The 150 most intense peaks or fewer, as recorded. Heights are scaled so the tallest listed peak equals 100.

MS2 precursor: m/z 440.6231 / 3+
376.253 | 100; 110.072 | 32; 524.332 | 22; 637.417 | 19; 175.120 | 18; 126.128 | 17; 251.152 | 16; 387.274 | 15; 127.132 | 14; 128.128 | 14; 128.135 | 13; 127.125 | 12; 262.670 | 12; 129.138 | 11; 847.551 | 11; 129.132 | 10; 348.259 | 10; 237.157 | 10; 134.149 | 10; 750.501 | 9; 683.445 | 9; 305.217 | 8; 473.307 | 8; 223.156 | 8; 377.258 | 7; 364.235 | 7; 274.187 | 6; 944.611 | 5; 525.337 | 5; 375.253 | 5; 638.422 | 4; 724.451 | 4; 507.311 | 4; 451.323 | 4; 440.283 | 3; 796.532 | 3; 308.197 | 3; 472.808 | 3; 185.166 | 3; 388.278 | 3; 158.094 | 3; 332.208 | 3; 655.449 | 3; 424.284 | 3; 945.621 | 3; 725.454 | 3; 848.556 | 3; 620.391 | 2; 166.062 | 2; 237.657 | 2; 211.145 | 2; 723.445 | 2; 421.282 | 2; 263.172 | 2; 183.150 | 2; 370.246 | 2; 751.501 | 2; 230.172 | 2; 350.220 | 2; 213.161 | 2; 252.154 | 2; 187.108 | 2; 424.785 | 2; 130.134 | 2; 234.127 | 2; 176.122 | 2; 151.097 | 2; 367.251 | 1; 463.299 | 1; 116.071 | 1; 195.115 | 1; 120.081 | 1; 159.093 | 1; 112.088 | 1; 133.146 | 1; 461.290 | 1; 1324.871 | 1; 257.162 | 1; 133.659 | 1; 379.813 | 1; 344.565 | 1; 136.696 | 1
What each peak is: 175.12 y1+ | 274.19 y2+ | 387.27 y3+ | 524.33 y4+ | 262.67 y4++ | 637.42 y5+ | 750.50 y6+ | 847.55 y7+ | 424.28 y7++ | 944.61 y8+ | 472.81 y8++ | 376.25 b1+ | 473.31 b2+ | 683.45 b4+ | 796.53 b5+ | 158.09 y1-NH3+ | 257.16 y2-NH3+ | 370.25 y3-NH3+ | 507.31 y4-NH3+ | 620.39 y5-NH3+ | 348.26 a1+ | 655.45 a4+ | 183.15 internal-PL-CO | 185.17 internal-LV-CO | 195.12 internal-PP | 211.15 internal-PL | 213.16 internal-LV | 223.16 internal-LH-CO | 251.15 internal-LH | 308.20 internal-PPL | 350.22 internal-HLV | 364.24 internal-LLH | 421.28 internal-PPLL | 461.29 internal-PLLH | 110.07 imm H | 112.09 imm R-NH3 | 305.22 cleaved tag | 126.13 tag reporter | 127.13 tag reporter | 127.13 tag reporter | 128.13 tag reporter | 128.14 tag reporter | 129.13 tag reporter | 129.14 tag reporter | 130.13 tag reporter | 133.15 tag reporter | 134.15 tag reporter | 176.12 y1+ 13C | 252.15 internal-LH 13C | 263.17 y4++ 13C | 377.26 b1+ 13C | 388.28 y3+ 13C | 424.79 y7++ 13C | 525.34 y4+ 13C | 638.42 y5+ 13C | 751.50 y6+ 13C | 848.56 y7+ 13C | 945.62 y8+ 13C
Best hit: (+304.21)-APPLLHLVR (0.99)
Elemental formula: C56[13C]7H107N15[15N]2O13
Calculated monoisotopic mass: 1318.8410 Da
Precursor mass error: +4.9 ppm
Matched intensity: 90%
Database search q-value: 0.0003
From protein: Tyrosine-protein phosphatase non-receptor type 5 (Ptpn5, P54830)
Species: Mus musculus

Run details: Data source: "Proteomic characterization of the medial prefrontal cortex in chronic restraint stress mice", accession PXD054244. In terms of species, the sample is from Mus musculus. Recorded for this sample: material: medial prefrontal cortex. Cleaved with trypsin. The experiment used Orbitrap Fusion Lumos as its mass spectrometer.